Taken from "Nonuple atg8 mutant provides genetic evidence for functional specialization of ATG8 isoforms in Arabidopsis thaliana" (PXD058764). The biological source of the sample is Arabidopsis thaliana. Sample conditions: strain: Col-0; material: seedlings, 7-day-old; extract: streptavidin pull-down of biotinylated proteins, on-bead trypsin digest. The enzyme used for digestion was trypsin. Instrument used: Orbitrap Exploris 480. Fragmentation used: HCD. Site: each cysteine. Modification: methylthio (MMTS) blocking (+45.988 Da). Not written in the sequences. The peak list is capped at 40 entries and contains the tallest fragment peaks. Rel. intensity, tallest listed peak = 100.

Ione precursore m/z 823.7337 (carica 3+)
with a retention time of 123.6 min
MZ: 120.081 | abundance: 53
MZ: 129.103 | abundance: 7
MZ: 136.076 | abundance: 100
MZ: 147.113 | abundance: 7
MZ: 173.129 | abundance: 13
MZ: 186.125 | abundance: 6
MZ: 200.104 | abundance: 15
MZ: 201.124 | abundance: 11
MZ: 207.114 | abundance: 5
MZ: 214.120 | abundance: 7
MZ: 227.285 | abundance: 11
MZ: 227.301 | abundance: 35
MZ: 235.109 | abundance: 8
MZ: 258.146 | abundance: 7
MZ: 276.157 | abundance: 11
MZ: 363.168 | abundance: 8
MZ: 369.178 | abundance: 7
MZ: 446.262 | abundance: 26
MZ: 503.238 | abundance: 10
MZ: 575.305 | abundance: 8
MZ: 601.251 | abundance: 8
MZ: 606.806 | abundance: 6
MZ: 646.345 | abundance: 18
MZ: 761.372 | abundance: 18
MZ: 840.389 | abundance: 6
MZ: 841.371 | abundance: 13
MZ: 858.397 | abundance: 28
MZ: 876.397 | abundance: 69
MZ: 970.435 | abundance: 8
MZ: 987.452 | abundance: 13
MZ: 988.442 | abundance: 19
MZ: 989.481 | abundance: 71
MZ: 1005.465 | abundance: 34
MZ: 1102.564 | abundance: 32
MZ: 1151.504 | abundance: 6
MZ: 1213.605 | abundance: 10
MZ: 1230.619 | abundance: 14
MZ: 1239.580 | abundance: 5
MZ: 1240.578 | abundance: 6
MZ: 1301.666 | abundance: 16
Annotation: 147.113 is y1; 276.157 is y2; 446.262 is y4; 575.305 is y5; 646.345 is y6; 761.372 is y7; 876.397 is y8; 989.481 is y9; 1102.564 is y10; 1230.619 is y11; 1301.666 is y12; 201.124 is b2; 258.146 is b3; 858.397 is b9; 1005.465 is b10; 1239.580 is b12; 129.103 is y1-18; 1213.605 is y11-17; 606.806 is y11-18^2; 840.389 is b9-18; 841.371 is b9-17; 987.452 is b10-18; 988.442 is b10-17; 1151.504 is b11-17; 173.129 is a2; 186.125 is internal VN-28; 200.104 is internal AQ; 207.114 is internal YA-28; 214.120 is internal VN; 235.109 is internal YA; 363.168 is internal YAQ; 120.081 is immonium F; 136.076 is immonium Y; 1240.578 is b12 isotope
Best candidate: VTGNTGDVNFYAQLIDDAEGLEK
Assignment confidence: 99%
Formula: C107H165N27O40
Error: +3.5 ppm
Share of listed intensity explained: 90%
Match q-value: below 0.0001